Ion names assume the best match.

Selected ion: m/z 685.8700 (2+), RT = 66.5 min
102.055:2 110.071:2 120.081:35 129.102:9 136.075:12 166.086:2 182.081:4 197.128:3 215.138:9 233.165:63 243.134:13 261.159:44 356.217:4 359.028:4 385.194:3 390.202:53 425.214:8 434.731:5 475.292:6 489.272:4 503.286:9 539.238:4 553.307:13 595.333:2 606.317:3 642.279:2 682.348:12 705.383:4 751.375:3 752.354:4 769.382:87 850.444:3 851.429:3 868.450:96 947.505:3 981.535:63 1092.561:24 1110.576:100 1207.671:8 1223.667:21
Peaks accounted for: immonium E (102.055); immonium F (120.081); immonium Y (136.075); y1 (182.081); LE-CO internal (215.138); a2 (233.165); LE internal (243.134); b2 (261.159); LEI internal (356.217); y6^2 (385.194); b3 (390.202); y3 (425.214); y7^2 (434.731); a4 (475.292); b4 (503.286); y4 (553.307); b10^2 (595.333); y5 (682.348); y6-H2O (751.375); y6-NH3 (752.354); y6 (769.382); y7-H2O (850.444); y7-NH3 (851.429); y7 (868.450); y8 (981.535); y9-H2O (1092.561); y9 (1110.576); y10 (1223.667)
Candidates, best first: {"FLEIVSEKSRY": "99%"}
PTMs: none
Theoretical neutral mass: 1369.7242 Da
Precursor error: +0.9 ppm
Explained intensity: 93%
Bonds covered: 9 of 10
Taxon: Homo sapiens
Neutral mass: 1369.725 Da
Residues whose order the peaks leave open: S9-R10

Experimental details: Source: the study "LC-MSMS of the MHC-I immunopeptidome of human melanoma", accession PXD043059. This one is from Homo sapiens. Conditions of this sample: extract: MHC class I immunoprecipitated peptides. No protease was used to prepare these peptides. Tandem mass spectra were obtained on orbitrap.